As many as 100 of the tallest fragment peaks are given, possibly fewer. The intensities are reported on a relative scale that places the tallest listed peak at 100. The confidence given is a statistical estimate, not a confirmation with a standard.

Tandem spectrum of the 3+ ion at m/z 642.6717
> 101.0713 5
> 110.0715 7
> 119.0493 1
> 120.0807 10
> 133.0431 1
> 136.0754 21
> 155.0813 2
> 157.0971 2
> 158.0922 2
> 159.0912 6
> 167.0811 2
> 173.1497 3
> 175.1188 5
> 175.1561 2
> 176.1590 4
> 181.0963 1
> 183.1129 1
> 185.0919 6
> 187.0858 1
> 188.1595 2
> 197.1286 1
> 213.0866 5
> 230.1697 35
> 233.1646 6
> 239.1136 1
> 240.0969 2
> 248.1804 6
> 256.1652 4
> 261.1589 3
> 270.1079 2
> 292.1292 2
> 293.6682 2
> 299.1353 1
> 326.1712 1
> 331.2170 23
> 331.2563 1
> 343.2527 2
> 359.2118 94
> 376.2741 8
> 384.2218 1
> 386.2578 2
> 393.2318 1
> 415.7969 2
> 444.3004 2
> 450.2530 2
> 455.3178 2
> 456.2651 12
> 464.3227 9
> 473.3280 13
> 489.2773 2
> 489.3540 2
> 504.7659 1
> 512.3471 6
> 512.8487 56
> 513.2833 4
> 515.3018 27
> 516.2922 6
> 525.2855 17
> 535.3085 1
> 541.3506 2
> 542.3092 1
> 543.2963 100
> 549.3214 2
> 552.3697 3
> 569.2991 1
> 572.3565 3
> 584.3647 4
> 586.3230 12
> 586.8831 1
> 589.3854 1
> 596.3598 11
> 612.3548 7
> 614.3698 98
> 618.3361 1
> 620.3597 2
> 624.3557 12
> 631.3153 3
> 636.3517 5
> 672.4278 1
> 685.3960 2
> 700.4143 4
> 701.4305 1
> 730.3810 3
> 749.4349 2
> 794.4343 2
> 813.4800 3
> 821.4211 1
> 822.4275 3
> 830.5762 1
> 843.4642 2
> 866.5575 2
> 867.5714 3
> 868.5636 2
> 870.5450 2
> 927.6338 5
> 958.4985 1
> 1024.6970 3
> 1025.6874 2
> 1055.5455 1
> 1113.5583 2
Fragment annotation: y1 175.1188, y5 489.2773, y6 586.3230, y6++ 293.6682, y7 685.3960, b1 393.2318, b4 636.3517, b5 822.4275, b7 1113.5583, y1-NH3 158.0922, y6-NH3 569.2991, b4-H2O 618.3361, a5 794.4343, immonium Q 101.0713, immonium Y 136.0754, immonium W 159.0912, intact tag 230.1697
Putative IDs: {"[+229.1629]-YSVGWYQQVPGSGLR": "90%"}
Monoisotopic mass: 1924.9998 Da | Explained intensity: 14% | Backbone bonds with an ion: 8 of 14 | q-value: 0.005 | Protein match: Ig lamda chain variable region (A0A6B9SEF7) | Protein positions: 34-48 | Species: Bos taurus | Precursor neutral mass: 1924.993 Da

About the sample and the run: Taxon: Bos taurus. Sample details: strain: Holstein; material: blood plasma. Proteolysis: trypsin. Tandem mass spectra were obtained on Q Exactive Plus.